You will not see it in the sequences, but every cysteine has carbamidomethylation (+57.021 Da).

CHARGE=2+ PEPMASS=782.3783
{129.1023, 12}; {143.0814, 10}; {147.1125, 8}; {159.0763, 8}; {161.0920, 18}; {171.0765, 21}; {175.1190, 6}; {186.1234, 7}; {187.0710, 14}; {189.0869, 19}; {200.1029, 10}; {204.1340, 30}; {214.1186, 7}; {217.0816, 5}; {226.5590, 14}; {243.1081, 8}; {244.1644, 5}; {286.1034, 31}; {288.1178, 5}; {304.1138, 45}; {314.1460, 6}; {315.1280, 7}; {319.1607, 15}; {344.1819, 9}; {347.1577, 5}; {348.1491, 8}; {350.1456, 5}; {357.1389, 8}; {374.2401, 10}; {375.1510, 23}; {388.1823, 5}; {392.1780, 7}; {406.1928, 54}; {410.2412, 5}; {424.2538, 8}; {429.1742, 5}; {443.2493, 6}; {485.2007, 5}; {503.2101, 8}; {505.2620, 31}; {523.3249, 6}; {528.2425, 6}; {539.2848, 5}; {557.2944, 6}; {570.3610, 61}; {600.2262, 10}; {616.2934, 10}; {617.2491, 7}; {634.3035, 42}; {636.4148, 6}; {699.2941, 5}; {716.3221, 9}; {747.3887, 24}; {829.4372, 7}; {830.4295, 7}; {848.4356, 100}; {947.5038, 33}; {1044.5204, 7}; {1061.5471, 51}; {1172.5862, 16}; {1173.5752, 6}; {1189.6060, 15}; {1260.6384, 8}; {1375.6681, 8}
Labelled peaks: {"y1": 147.1125, "y2": 204.1340, "y3": 319.1607, "y4": 406.1928, "y5": 505.2620, "y6": 634.3035, "y7": 747.3887, "y8": 848.4356, "y9": 947.5038, "y10": 1061.5471, "y11": 1189.6060, "y12": 1260.6384, "y13": 1375.6681, "b2": 189.0869, "b3": 304.1138, "b4": 375.1510, "b5": 503.2101, "b6": 617.2491, "b7": 716.3221, "y1-H2O": 129.1023, "y2-H2O": 186.1234, "y4-H2O": 388.1823, "y6-H2O": 616.2934, "y8-H2O": 830.4295, "y10-NH3": 1044.5204, "y11-NH3": 1172.5862, "b2-H2O": 171.0765, "b3-H2O": 286.1034, "b4-H2O": 357.1389, "b5-H2O": 485.2007, "b6-NH3": 600.2262, "b7-NH3": 699.2941, "a2": 161.0920, "a4": 347.1577, "int(DA-CO)": 159.0763, "int(DA)": 187.0710, "int(AQ)": 200.1029, "int(NV)": 214.1186, "int(TD)": 217.0816, "int(QN)": 243.1081, "int(TDA)": 288.1178, "int(AQN)": 314.1460, "int(DAQ)": 315.1280, "int(TIE)": 344.1819, "int(DAQN)": 429.1742, "int(VTIE)": 443.2493}
Best match: STDAQNVTIEVSDGK (confidence 99%)
Molecular formula: C63H106N18O28
Precursor mass error: -0.2 ppm
Share of listed intensity explained: 81%
Bonds covered: 13 of 14
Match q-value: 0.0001
Species: Fervidobacterium pennivorans

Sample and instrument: Organism: Fervidobacterium pennivorans DSM 9078. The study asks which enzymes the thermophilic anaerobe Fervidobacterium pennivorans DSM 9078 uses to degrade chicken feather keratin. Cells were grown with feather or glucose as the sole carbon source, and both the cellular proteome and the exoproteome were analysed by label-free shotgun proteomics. Experimental condition: strain: DSM 9078; genome: CP003260. The proteins underwent trypsin digestion. MS instrument: Orbitrap Exploris 480.